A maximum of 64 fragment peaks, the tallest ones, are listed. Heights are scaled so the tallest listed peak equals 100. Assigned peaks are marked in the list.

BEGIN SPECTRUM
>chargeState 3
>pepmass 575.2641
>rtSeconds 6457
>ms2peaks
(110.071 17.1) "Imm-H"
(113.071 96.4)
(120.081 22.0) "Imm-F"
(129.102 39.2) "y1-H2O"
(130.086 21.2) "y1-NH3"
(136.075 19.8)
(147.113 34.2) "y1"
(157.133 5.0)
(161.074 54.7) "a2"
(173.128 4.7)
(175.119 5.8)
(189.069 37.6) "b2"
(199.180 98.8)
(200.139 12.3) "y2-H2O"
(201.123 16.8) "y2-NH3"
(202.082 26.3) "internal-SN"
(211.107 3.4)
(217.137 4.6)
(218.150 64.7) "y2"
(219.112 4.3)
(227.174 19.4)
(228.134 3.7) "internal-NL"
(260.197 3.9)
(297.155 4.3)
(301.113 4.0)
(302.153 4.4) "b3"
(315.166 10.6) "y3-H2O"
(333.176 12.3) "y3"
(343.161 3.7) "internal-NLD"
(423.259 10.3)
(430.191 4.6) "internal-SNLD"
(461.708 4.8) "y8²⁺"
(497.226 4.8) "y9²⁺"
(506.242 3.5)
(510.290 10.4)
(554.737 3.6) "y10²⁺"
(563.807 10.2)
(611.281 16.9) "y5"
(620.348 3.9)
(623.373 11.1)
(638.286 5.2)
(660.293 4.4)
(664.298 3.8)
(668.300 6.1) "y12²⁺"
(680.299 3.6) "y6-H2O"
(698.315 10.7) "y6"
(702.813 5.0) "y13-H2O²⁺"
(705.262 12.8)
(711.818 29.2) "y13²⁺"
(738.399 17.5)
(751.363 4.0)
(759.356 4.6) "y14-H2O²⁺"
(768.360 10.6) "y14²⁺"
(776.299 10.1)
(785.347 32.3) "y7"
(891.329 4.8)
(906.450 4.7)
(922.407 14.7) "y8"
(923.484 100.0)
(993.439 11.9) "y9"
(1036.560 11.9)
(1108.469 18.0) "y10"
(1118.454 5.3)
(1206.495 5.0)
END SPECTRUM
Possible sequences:
1. GMLSNLDAHSSFMDAK, probability 99%
Modified residues: none
Chemical formula: C72H114N20O25S2
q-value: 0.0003
Neutral mass: 1722.770 Da

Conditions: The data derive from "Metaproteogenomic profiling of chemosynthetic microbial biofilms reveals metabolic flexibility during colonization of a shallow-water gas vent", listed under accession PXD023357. Metaproteogenomic study of filamentous chemosynthetic microbial biofilms at a shallow-water CO2/H2S gas vent, comparing a young biofilm (grown 4 days on glass slides) with an established filament community on rocks. One sample of each stage was analysed by label-free metaproteomics, with metagenomes used for protein identification. Conditions of this sample: organism: microbial mat metagenome (Epsilon- and Gammaproteobacteria); material: filamentous microbial biofilm; setting: shallow-water marine gas vent, about 3 m depth; extract: total protein, Laemmli buffer and urea, in-gel trypsin digest; method: label-free nanoLC-MS/MS, C18, Q Exactive HF, data-dependent acquisition. Proteolysis was carried out with trypsin.